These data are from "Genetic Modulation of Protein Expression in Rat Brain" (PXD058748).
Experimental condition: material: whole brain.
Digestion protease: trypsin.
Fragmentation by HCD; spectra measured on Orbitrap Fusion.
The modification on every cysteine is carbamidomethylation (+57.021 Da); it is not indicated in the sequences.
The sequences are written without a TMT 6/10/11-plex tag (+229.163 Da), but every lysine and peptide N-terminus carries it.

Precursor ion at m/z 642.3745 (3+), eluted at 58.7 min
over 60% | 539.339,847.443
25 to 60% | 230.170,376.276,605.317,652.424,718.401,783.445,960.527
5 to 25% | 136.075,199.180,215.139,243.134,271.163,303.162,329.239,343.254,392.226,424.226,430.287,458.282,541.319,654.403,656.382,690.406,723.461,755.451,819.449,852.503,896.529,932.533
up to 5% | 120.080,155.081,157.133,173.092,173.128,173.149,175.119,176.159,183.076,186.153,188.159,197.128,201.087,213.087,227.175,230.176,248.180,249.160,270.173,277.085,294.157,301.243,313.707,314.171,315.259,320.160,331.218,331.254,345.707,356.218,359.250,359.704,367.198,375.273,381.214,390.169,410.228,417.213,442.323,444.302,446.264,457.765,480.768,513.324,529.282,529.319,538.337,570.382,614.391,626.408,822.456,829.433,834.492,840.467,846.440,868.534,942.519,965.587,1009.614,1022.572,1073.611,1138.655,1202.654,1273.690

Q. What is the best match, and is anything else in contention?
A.
1. VEM[Oxidation]LEIIEAIYK [almost certain]

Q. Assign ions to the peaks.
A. y2 539.339, b5 847.443, y1 376.276, b6 960.527, b3 605.317, b5-CH4SO 783.445, b4 718.401, cleaved tag 230.170, y3 652.424, y4 723.461, b2 458.282, internal LE 243.134, y5 852.503, b6-CH4SO 896.529, b1 329.239, b3-CH4SO 541.319, b4-CH4SO 654.403, a5 819.449, a4 690.406, internal II-CO 199.180, internal LE-CO 215.139, a6 932.533, a2 430.287, imm Y 136.075, b7 1073.611, internal IEA 314.171, a1 301.243, b8 1202.654, y6 965.587, b8-CH4SO 1138.655, internal II 227.175, y5-H2O 834.492, b7-CH4SO 1009.614, internal EA-CO 173.092, internal EA 201.087, internal LEI 356.218, internal EA-H2O 183.076, internal EM[Oxidation] 277.085, b6-H2O 942.519, b9 1273.690, y1-NH3 359.250, y2 2+ 270.173, b5-H2O 829.433, internal EM[Oxidation]L 390.169

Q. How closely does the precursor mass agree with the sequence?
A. From the calculated m/z, 642.3738, an error of +1.0 ppm follows.

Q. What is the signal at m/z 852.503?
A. mz=852.503; ion=y5; description=the last 5 residues (EAIYK), charge 1+